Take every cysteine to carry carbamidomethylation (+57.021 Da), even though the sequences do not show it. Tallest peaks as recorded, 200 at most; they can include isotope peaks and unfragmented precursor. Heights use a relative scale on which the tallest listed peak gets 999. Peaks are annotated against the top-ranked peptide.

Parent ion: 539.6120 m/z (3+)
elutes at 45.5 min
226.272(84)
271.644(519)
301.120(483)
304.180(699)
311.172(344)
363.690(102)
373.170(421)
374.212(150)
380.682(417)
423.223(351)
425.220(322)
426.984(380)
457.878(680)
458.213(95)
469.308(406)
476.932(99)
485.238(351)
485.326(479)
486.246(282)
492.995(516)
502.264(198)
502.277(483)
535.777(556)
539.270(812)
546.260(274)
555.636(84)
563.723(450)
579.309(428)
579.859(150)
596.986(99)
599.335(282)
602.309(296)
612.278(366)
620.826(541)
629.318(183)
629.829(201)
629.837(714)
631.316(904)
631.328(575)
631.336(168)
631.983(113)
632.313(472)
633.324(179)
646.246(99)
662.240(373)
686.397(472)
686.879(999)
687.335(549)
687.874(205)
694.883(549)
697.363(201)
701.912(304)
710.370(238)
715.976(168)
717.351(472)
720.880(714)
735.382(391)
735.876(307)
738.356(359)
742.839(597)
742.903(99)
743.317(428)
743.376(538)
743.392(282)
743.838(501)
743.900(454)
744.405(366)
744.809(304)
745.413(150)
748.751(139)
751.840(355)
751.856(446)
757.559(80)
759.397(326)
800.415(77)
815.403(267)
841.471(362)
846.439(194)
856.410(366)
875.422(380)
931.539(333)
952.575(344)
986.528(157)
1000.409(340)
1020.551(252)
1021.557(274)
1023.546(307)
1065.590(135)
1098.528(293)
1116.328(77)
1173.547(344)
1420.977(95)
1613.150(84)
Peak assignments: 374.212 y3, 502.277 y4, 631.316 y5, 1020.551 y8, 579.309 y9++, 629.829 y10++, 743.392 y12++, 380.682 b6++, 986.528 b8, 485.238 y4-NH3, 502.264 y8-NH3++, 620.826 y10-H2O++, 743.317 b6-NH3, 856.410 b7-NH3, 1098.528 b9-NH3, 743.900 y12++ isotope, 744.405 y12++ 2nd isotope, 1021.557 y8 isotope
Hits:
- MNLTHYILEQAQR (99%)
PTMs: none | Monoisotopic mass: 1615.8141 Da | Precursor mass error: +0.1 ppm | Share of listed intensity explained: 21% | Bond coverage: 8 of 12 | Protein: 4-hydroxybutyrate--CoA ligase 2 (NEF87_003610, A0ABY6HUX8) | Species: Candidatus Lokiarchaeum

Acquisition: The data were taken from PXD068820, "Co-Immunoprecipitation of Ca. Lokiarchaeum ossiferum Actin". The specimen is from Candidatus Lokiarchaeum ossiferum. The study asks which proteins interact with the archaeal actin homologue (Lokiactin) in the Asgard archaeon Candidatus Lokiarchaeum ossiferum, as part of work on actin-dependent protrusion dynamics and crawling motility. Formaldehyde-crosslinked enrichment cultures were lysed, and Lokiactin complexes were immunoprecipitated with an anti-Lokiactin antibody, with IgG beads as the negative control, in replicate pull-downs. Experimental condition: material: formaldehyde-crosslinked cell lysate; treatment: IgG beads (control); extract: immunoprecipitation, on-bead digest. The proteins were cleaved with trypsin. MS used: timsTOF HT.